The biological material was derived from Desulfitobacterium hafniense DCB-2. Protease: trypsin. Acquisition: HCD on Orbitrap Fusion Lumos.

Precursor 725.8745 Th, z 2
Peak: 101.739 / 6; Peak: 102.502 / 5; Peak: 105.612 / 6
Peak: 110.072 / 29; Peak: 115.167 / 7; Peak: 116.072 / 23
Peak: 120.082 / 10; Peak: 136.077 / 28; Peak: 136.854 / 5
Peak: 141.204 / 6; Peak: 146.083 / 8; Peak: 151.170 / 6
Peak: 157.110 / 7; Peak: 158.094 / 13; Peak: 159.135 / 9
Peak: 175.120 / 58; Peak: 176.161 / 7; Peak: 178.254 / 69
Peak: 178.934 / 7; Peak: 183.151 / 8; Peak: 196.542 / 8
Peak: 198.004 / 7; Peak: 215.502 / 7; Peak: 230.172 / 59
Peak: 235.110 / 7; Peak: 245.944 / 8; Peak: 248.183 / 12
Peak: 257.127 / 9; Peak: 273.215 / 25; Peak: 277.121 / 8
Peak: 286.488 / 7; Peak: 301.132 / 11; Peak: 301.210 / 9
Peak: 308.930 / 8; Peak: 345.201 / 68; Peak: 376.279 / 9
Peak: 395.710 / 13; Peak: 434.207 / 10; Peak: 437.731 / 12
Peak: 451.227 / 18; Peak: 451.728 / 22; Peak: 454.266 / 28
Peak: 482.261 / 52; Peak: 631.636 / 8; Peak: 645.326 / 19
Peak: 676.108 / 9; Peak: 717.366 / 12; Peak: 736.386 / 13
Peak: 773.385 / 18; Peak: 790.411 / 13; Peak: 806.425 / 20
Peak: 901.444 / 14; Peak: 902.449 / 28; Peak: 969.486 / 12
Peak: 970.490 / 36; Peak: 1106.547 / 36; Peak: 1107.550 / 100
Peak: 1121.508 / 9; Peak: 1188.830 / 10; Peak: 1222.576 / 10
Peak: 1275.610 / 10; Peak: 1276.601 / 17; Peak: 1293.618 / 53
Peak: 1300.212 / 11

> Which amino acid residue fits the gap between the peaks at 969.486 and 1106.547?
Gap of 137.061 observed, consistent with residue mass 137.059 for histidine (H).

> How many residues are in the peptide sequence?
Its length is 10 residues.

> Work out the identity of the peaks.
[(110.072, "imm. H"), (120.082, "imm. F"), (136.077, "imm. Y"), (157.110, "y1-H2O"), (158.094, "y1-NH3"), (175.120, "y1"), (230.172, "cleaved tag"), (257.127, "int AGQ"), (345.201, "b1"), (434.207, "y3-NH3"), (454.266, "a2"), (482.261, "b2"), (645.326, "b3"), (717.366, "parent-NH3++"), (773.385, "b5"), (806.425, "y7"), (901.444, "b6"), (969.486, "y8"), (1106.547, "y9")]

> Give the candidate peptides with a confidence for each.
(+229.16)-DHYAGQVFER
Match probability: 99%

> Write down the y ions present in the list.
y1, y7, y8 and y9.

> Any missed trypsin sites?
No site was missed.

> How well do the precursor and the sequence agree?
With a calculated m/z of 725.8675, the error comes to +9.7 ppm.

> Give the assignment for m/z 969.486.
m/z 969.486 is y8: the last 8 residues (YAGQVFER), charge 1+.